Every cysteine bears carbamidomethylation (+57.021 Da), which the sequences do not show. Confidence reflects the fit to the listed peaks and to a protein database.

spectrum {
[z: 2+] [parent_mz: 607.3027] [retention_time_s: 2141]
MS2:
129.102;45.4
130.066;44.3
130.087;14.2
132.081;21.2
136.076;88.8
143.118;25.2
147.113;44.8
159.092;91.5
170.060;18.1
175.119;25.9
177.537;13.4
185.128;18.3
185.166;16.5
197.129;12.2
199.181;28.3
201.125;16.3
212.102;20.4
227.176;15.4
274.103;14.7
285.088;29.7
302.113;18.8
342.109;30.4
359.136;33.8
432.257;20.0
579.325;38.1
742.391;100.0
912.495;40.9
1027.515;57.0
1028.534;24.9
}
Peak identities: 175.119 y1, 432.257 y4, 579.325 y5, 742.391 y6, 912.495 y8, 1027.515 y9, 302.113 b2, 359.136 b3, 201.125 int. LS, 136.076 immonium Y, 159.092 immonium W
Match: WDGIYFGLSR
How sure: very high, 99%
Mods: none | Elemental formula: C58H80N14O15 | Mass error: -1.6 ppm | Backbone bonds with an ion: 7 of 9 | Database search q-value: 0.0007 | Residues the ladder does not order: G7-S9

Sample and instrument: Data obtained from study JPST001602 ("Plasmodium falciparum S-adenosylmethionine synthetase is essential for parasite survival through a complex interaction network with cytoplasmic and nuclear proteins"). Conditions of this sample: organism: Plasmodium falciparum; strain: NF54; extract: streptavidin pull-down of biotinylated proteins; method: nanoLC-MS/MS Orbitrap Exploris 480 DDA positive mode. Cleaved with trypsin. Fragmented by HCD.